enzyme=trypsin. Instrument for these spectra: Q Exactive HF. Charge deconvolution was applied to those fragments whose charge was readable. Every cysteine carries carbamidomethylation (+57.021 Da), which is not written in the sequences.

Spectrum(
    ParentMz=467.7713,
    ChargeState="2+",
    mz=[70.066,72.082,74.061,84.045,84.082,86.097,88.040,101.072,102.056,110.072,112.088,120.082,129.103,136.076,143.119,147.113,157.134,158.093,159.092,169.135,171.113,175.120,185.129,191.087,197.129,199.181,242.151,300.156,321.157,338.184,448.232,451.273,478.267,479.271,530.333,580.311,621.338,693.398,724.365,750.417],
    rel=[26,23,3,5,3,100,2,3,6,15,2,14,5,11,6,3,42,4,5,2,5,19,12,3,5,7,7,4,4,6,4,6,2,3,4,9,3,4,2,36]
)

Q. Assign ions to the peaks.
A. 84.045 is imm(E-H2O); 86.097 is imm(L/I); 102.056 is imm(E); 112.088 is imm(R-NH3); 136.076 is imm(Y); 143.119 is int(LG-CO); 157.134 is a2+; 158.093 is y1-NH3+; 171.113 is int(LG); 175.120 is y1+; 185.129 is b2+; 242.151 is b3+; 300.156 is int(GLE); 321.157 is y2-NH3+; 338.184 is y2+; 451.273 is y3+; 580.311 is y4+; 693.398 is y5+; 750.417 is y6+

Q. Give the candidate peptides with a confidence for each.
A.
1. ALGLEIYR (confident)

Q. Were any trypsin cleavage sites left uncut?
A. No missed cleavages.

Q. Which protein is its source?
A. Glyoxalase-like domain protein (SRIMR7_34690, A0ABY3ZAF8), residues 26 to 33.

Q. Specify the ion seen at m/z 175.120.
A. Peak m/z 175.120 -> y1+: the last residue (R), charge 1+.